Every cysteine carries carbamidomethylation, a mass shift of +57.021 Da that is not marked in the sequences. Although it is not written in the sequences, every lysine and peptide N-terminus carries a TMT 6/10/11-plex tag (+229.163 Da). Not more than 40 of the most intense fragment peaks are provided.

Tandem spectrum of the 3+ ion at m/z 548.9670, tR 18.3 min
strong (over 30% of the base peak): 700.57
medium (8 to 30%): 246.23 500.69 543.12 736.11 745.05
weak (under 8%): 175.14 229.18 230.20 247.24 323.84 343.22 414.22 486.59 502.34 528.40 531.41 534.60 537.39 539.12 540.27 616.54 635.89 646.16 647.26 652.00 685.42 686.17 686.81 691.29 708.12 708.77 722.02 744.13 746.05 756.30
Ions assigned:
246.23 → y2
646.16 → y6
652.00 → y13^2+
500.69 → b8^2+
700.57 → b12^2+
736.11 → b13^2+
543.12 → precursor-H2O^3+
647.26 → y6 isotope
Match: LASPGTSRPSSEAR, probability 99%
Modifications: only the fixed ones; Chemical formula: C65[13C]4H118N21[15N]O24; Theoretical neutral mass: 1643.8794 Da; Precursor error: -0.1 ppm; Share of listed intensity explained: 70%; Bond coverage: 4 of 13; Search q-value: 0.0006; Protein: Thioredoxin reductase 3 (Txnrd3, Q99MD6); Location: 48-61; Protein's organism: Mus musculus; Measured neutral mass: 1643.879 Da; Order not shown by the fragments: A2-R8, P9-E12

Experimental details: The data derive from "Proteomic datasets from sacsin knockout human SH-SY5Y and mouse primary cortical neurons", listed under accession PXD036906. Species sampled: Mus musculus. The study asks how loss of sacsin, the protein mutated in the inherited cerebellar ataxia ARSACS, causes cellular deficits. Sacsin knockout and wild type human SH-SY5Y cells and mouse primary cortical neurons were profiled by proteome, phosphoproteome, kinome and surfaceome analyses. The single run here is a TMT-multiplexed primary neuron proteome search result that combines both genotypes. The enzyme used for digestion was trypsin. The peptide ions were fragmented by CID. Fragment masses are of low resolution, good to about 0.5 m/z.